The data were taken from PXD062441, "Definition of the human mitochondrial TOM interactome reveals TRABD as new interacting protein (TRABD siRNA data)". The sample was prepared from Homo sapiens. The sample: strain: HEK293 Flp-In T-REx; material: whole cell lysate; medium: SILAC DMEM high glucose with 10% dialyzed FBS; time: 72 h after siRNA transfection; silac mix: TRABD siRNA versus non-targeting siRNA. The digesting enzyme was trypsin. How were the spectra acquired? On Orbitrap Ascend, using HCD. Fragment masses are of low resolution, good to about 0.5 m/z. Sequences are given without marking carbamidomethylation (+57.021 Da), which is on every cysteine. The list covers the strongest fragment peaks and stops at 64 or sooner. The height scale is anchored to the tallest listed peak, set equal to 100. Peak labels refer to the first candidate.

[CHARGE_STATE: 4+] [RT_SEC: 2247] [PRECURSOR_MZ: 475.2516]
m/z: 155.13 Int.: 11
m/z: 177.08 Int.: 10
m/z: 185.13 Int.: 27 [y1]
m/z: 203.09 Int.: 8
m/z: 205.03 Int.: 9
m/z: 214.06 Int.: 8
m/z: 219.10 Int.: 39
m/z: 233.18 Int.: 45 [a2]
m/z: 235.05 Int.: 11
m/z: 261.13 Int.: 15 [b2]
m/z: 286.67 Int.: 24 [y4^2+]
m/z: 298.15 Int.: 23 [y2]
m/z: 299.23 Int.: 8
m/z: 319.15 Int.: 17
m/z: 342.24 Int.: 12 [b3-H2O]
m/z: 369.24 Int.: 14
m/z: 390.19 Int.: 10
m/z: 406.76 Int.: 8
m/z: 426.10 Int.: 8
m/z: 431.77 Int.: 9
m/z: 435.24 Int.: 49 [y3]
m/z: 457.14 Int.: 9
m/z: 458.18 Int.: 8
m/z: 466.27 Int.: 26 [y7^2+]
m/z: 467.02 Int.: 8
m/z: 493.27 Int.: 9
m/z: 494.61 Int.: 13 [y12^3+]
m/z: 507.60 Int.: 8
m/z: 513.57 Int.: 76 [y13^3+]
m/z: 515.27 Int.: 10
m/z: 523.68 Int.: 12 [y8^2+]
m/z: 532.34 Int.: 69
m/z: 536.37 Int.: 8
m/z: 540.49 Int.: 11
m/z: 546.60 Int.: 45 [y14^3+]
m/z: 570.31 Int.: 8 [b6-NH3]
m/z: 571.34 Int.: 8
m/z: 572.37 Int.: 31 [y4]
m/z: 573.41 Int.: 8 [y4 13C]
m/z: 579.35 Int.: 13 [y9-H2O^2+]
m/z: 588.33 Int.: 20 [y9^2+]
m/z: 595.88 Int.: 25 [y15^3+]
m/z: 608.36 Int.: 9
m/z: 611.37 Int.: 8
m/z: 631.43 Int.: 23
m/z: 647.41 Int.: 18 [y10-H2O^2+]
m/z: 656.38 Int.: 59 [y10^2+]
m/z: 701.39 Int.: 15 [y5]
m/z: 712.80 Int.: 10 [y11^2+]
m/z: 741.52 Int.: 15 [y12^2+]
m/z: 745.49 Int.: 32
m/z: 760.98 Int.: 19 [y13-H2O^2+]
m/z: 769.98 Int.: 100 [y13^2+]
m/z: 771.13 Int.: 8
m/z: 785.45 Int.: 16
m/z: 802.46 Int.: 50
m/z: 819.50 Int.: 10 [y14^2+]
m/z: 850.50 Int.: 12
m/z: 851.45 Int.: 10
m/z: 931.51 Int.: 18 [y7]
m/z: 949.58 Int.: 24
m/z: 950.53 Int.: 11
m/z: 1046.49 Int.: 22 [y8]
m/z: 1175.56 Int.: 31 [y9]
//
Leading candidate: IFVGGIK[+8.0142]EDTEEHHLR[+10.0083]
Conf.: 50%
Runners-up: LFVGGIK[+8.0142]EDTEEHHLR[+10.0083] (50%)
Precursor neutral mass: 1896.977 Da